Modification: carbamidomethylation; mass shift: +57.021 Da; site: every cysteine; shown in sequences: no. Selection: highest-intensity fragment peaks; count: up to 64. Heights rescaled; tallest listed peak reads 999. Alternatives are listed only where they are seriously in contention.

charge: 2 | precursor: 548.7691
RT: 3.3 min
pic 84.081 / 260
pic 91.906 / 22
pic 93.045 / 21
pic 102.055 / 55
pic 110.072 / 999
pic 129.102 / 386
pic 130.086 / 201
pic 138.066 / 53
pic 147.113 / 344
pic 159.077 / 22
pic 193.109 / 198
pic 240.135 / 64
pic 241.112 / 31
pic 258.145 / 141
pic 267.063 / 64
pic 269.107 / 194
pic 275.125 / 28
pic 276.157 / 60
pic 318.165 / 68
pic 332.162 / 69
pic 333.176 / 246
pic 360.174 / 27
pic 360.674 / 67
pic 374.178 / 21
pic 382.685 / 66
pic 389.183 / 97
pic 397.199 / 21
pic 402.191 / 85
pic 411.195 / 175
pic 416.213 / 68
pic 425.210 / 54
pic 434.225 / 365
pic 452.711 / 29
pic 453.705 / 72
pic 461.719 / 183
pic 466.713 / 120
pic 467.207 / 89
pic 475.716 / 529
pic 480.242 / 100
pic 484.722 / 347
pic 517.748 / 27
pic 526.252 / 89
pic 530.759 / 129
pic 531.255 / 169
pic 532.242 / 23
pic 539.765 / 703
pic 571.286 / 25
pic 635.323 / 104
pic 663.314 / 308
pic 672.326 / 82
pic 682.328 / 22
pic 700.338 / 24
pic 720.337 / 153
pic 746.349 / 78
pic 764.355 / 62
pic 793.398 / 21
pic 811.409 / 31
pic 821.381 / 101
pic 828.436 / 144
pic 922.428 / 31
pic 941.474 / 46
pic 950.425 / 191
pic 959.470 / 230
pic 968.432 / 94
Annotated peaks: y1 +K 147.113, y2 +E 276.157, y3 +G 333.176, y4 +T 434.225, y5 +H 571.286, y6 +T 672.326, y7 +R 828.436, y8 +M 959.470, y8++ 480.242, b2 +HM 269.107, b3 +R 425.210, b4 +T 526.252, b5 +H 663.314, b5++ 332.162, b6 +T 764.355, b6++ 382.685, b7 +G 821.381, b7++ 411.195, b8 +E 950.425, b8++ 475.716, y1-H2O 129.102, y1-NH3 130.086, y2-H2O 258.145, y4-H2O 416.213, y7-NH3 811.409, y8-H2O 941.474, b6-H2O 746.349, b6-NH3++ 374.178, b7-H2O++ 402.191, b8-H2O++ 466.713, b8-NH3++ 467.207, a2 241.112, a5 635.323, a8 922.428, precursor-H2O++ 539.765, internal TG 159.077, immonium K-NH3 84.081, immonium E 102.055, immonium H 110.072
Sequence: HMRTHTGEK 99%
Mods: none
Molecular formula: C44H73N17O14S
Precursor error: -0.7 ppm
Explained intensity: 77%
Precursor neutral mass: 1095.524 Da
Order not fixed by the main ion series: none

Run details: Taxonomy: Homo sapiens. Experimental condition: strain: U2OS; treatment: hydroxyurea; time: 24 h; extract: His10-SUMO-2 conjugate purification (denaturing). Spectra were acquired by HCD fragmentation.